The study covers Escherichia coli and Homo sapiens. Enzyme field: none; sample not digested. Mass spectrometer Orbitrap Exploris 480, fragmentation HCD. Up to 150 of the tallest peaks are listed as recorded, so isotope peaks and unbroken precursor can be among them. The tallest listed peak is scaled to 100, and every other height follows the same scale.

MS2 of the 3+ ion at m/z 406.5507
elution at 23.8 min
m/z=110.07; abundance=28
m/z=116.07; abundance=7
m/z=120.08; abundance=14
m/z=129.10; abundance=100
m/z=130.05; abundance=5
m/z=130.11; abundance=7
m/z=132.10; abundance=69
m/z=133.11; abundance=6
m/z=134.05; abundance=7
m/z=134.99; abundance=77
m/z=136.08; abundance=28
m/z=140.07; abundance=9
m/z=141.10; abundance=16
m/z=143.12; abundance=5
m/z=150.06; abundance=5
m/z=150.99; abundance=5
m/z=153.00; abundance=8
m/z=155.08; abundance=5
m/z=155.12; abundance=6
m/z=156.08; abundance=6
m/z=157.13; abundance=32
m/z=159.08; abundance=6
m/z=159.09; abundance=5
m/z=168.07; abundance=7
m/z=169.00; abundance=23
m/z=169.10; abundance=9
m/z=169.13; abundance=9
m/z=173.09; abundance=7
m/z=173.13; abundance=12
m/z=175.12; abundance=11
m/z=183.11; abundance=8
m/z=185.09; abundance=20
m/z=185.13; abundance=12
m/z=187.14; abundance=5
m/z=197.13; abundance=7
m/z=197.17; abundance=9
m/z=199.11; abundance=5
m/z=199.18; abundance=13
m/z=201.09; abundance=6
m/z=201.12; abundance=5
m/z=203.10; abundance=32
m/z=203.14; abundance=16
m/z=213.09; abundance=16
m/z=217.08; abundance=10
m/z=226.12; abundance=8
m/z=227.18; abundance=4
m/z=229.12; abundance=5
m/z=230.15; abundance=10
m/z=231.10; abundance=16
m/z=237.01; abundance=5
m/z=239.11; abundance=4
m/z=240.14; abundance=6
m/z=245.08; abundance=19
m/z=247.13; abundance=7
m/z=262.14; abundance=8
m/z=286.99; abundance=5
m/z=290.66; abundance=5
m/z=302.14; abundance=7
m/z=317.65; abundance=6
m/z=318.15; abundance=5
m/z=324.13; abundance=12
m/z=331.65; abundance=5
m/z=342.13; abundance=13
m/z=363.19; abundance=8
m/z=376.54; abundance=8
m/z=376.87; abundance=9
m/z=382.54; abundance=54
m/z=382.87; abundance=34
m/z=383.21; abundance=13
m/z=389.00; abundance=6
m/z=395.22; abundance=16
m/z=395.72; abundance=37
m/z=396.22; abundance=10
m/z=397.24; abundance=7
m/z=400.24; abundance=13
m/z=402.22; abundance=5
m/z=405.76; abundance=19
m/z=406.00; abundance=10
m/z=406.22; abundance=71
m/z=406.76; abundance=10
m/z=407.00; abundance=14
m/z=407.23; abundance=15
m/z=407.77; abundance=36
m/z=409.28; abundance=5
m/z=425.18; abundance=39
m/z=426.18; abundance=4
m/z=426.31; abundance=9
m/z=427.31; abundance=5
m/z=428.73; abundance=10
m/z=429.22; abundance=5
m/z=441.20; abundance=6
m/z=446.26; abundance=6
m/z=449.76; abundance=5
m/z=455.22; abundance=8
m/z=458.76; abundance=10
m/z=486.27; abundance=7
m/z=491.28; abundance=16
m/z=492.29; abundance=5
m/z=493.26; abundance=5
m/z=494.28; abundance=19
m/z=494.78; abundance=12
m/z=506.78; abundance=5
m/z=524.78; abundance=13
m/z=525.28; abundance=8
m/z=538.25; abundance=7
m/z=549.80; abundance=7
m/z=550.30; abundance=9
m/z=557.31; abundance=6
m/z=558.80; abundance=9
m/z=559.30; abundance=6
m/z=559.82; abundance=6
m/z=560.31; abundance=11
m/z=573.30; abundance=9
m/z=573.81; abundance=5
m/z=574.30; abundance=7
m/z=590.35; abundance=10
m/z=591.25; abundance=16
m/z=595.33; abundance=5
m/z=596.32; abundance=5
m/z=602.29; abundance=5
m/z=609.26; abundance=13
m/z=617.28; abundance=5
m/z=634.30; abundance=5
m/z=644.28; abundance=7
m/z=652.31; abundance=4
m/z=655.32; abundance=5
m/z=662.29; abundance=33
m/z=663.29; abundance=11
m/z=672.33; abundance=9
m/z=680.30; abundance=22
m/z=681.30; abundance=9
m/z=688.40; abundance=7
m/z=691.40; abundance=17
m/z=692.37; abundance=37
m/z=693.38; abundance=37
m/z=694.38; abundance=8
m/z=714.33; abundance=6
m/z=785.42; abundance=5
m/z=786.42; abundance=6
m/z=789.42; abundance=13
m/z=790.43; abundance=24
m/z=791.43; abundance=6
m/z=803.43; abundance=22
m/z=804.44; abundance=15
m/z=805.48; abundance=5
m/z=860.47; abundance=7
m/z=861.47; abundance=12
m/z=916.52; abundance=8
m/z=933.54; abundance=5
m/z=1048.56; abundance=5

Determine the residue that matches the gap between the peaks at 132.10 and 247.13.
Measured gap 115.03 versus residue mass 115.03: a match to aspartate (D).

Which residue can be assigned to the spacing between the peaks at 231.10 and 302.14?
Between the peaks lies a gap of 71.04, matching alanine (A), for which the residue mass is 71.04.

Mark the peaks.
y1	132.10
y2	247.13
y4	446.26
y5	560.31
y6	688.40
y7	803.43
y7++	402.22
y8	916.52
y8++	458.76
y9++	494.28
y10++	558.80
b2	231.10
b3	302.14
b9++	486.27
y2-H2O	229.12
y7-H2O	785.42
y8-H2O++	449.76
y10-H2O++	549.80
y10-NH3++	550.30
b2-H2O	213.09
a2	203.10
y1 isotope	133.11
y9++ isotope	494.78
y10++ isotope	559.30

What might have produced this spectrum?
TEAIDKNKADL (confident)
Likely interfering peptide: KIIAPPERKY/3 at m/z 405.58, with b4 426.31, y4 595.33, y5 692.37, y6 789.42, y7 860.47